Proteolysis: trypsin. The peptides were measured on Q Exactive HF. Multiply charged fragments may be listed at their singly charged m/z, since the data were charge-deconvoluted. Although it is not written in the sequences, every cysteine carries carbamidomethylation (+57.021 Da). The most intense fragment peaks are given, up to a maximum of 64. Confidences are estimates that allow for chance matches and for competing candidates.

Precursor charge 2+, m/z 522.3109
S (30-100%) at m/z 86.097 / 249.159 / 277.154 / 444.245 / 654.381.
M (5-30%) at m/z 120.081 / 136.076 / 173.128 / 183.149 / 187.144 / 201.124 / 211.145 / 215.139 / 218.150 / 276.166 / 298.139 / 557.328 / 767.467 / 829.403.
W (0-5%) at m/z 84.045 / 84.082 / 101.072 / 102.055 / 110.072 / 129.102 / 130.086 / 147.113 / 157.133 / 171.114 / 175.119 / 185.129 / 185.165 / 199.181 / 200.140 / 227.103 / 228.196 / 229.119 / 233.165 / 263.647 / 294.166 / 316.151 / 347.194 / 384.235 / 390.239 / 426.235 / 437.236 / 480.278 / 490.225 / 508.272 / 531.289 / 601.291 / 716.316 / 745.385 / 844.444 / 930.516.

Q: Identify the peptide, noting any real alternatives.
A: IYIPLPEAK
Certainty: firm

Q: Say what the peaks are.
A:
m/z 147.113: y1
m/z 218.150: y2
m/z 347.194: y3
m/z 444.245: y4
m/z 557.328: y5
m/z 654.381: y6
m/z 767.467: y7
m/z 384.235: y7 2+
m/z 277.154: b2
m/z 390.239: b3
m/z 129.102: y1-H2O
m/z 130.086: y1-NH3
m/z 200.140: y2-H2O
m/z 201.124: y2-NH3
m/z 426.235: y4-H2O
m/z 249.159: a2
m/z 183.149: internal IP-CO
m/z 211.145: internal IP
m/z 227.103: internal PE
m/z 298.139: internal PEA
m/z 437.236: internal PLPE
m/z 84.045: Imm-E-H2O
m/z 84.082: Imm-K-NH3
m/z 86.097: Imm-L/I
m/z 102.055: Imm-E
m/z 136.076: Imm-Y

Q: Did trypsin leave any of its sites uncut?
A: None were missed.

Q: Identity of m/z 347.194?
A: m/z: 347.194 | Ion: y3 | Description: the last 3 residues (EAK), charge 1+

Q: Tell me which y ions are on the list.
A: y1, y2, y3, y4, y5, y6 and y7.